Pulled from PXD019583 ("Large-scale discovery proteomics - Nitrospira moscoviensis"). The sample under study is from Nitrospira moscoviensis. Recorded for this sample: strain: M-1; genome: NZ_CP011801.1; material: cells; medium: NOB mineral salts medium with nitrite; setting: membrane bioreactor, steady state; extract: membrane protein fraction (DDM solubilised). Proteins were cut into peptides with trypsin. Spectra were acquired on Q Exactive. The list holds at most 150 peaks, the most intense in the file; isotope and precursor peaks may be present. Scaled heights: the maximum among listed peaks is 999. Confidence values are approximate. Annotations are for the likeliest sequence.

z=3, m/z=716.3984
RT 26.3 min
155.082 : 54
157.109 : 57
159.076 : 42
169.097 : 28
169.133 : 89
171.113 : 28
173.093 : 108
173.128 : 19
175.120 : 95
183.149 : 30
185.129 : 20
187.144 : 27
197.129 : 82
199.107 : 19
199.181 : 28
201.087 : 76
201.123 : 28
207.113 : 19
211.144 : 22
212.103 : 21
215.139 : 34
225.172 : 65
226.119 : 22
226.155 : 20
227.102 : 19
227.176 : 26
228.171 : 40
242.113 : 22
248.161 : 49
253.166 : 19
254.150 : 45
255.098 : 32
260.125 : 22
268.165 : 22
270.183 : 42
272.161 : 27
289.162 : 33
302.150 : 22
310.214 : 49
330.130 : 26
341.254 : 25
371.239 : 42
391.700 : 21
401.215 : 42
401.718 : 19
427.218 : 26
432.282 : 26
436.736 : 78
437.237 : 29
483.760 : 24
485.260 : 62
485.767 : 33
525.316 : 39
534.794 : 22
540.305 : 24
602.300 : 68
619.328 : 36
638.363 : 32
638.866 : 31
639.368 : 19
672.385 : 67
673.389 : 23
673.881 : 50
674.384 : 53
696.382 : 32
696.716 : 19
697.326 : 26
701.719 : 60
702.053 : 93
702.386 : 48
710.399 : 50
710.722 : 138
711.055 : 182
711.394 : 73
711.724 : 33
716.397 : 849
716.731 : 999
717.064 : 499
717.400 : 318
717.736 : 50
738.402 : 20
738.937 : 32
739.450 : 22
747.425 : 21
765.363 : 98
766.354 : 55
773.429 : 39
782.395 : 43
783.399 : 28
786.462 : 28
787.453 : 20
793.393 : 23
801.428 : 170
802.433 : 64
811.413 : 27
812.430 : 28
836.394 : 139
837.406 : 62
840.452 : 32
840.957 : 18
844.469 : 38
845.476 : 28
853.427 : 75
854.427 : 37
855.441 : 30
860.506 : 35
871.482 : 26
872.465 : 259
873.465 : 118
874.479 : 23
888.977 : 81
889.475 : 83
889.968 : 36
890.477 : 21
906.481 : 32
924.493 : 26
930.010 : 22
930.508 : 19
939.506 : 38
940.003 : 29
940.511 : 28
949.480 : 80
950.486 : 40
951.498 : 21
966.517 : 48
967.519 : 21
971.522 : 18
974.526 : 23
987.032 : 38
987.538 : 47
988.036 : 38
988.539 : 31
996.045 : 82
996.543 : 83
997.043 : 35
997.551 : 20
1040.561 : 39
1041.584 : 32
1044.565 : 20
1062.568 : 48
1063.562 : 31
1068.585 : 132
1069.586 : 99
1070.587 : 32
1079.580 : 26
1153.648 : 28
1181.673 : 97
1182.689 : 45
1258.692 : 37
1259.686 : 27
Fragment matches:
* 175.120 = y1 +R
* 289.162 = y2 +N
* 619.328 = y5 +SSR
* 782.395 = y6 +Y
* 391.700 = y6^2+
* 853.427 = y7 +A
* 427.218 = y7^2+
* 966.517 = y8 +L
* 483.760 = y8^2+
* 540.305 = y9^2+ +L
* 638.363 = y11^2+ +PV
* 673.881 = y12^2+ +A
* 738.402 = y13^2+ +E
* 840.452 = y15^2+ +GF
* 888.977 = y16^2+ +P
* 939.506 = y17^2+ +T
* 996.045 = y18^2+ +L
* 371.239 = b3 +RLT
* 525.316 = b5 +PG
* 672.385 = b6 +F
* 801.428 = b7 +E
* 401.215 = b7^2+
* 872.465 = b8 +A
* 436.736 = b8^2+
* 485.260 = b9^2+ +P
* 1068.585 = b10 +V
* 534.794 = b10^2+
* 1181.673 = b11 +L
* 930.010 = b17^2+
* 987.032 = b18^2+ +N
* 157.109 = y1-18
* 602.300 = y5-17
* 765.363 = y6-17
* 836.394 = y7-17
* 949.480 = y8-17
* 1062.568 = y9-17
* 1258.692 = y11-17
* 253.166 = b2-17
* 855.441 = b8-17
* 674.384 = b13-18^2+
* 773.429 = a7
* 844.469 = a8
* 710.399 = precursor-18^3+
* 710.722 = precursor-17^3+
* 716.397 = precursor^3+
* 155.082 = int PG
* 169.097 = int AP
* 169.133 = int PV-28
* 171.113 = int TP-28
* 173.093 = int EA-28
* 185.129 = int LA
* 187.144 = int LT-28
* 197.129 = int PV
* 199.107 = int TP
* 199.181 = int LL-28
* 201.087 = int EA
* 215.139 = int LT
* 227.176 = int LL
* 268.165 = int APV
* 302.150 = int PGF
* 310.214 = int PVL
* 401.718 = b7^2+ isotope
* 437.237 = b8^2+ isotope
* 485.767 = b9^2+ isotope
* 638.866 = y11^2+ isotope
* 639.368 = y11^2+ 2nd isotope
* 673.389 = b6 isotope
* 711.055 = precursor-17^3+ isotope
* 711.394 = precursor-17^3+ 2nd isotope
* 711.724 = precursor-17^3+ 3rd isotope
* 716.731 = precursor^3+ isotope
* 717.064 = precursor^3+ 2nd isotope
* 717.400 = precursor^3+ 3rd isotope
* 783.399 = y6 isotope
* 802.433 = b7 isotope
* 840.957 = y15^2+ isotope
* 845.476 = a8 isotope
* 854.427 = y7 isotope
* 873.465 = b8 isotope
* 889.475 = y16^2+ isotope
* 930.508 = b17^2+ isotope
* 940.003 = y17^2+ isotope
* 940.511 = y17^2+ 2nd isotope
* 950.486 = y8-17 isotope
* 951.498 = y8-17 2nd isotope
* 967.519 = y8 isotope
* 987.538 = b18^2+ isotope
* 988.036 = b18^2+ 2nd isotope
* 988.539 = b18^2+ 3rd isotope
* 996.543 = y18^2+ isotope
* 997.043 = y18^2+ 2nd isotope
* 997.551 = y18^2+ 3rd isotope
* 1069.586 = b10 isotope
* 1070.587 = b10 2nd isotope
* 1259.686 = y11-17 isotope
Assignment: RLTPGFEAPVLLAYSSRNR [99%]
Mods: none
Mass error: +4.0 ppm
Explained intensity: 81%
Bond coverage: 16 of 18
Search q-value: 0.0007
Source protein: Glutamine synthetase (glnA, A0A0K2G9R8)
Protein positions: 320-338
Organism: Nitrospira moscoviensis
Observed mass: 2146.173 Da
Order not shown by the fragments: S15-R17